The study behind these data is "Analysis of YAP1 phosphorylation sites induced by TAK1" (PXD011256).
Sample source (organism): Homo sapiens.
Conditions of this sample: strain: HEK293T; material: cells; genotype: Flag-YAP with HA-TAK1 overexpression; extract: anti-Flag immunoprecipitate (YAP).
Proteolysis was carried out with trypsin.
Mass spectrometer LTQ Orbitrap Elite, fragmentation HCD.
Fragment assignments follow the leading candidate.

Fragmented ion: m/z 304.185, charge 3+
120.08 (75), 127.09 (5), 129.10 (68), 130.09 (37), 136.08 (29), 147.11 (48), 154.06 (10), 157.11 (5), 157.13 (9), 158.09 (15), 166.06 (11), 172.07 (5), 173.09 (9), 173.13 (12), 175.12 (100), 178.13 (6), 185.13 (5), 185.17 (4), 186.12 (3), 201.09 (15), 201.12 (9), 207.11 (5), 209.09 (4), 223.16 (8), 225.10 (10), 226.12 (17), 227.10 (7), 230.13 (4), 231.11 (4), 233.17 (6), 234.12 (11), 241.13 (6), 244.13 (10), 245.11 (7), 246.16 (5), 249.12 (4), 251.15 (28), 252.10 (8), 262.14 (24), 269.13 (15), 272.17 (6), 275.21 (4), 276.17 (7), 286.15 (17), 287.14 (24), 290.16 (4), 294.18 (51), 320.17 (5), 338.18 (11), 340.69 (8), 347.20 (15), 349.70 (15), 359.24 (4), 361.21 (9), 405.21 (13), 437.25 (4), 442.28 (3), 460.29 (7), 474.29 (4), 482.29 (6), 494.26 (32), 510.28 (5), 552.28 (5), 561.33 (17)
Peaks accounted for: y1 at 147.11; y2 at 262.14; y3 at 361.21; y4 at 474.29; y5 at 561.33; y6++ at 349.70; b4 at 437.25; y1-H2O at 129.10; y1-NH3 at 130.09; y2-H2O at 244.13; y2-NH3 at 245.11; y6-H2O++ at 340.69; a2 at 185.17
Shortlist:
1. VLHSLVDK (0.99)
PTMs: none
Elemental formula: C41H71N11O12
Intensity explained: 27%
Backbone bonds with an ion: 6 of 7
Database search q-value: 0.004
Protein match: Eukaryotic translation initiation factor 3 subunit L (EIF3L, Q9Y262)
Position in protein: 230-237
Precursor neutral mass: 909.533 Da
Peptide ends: one end was not made by the enzyme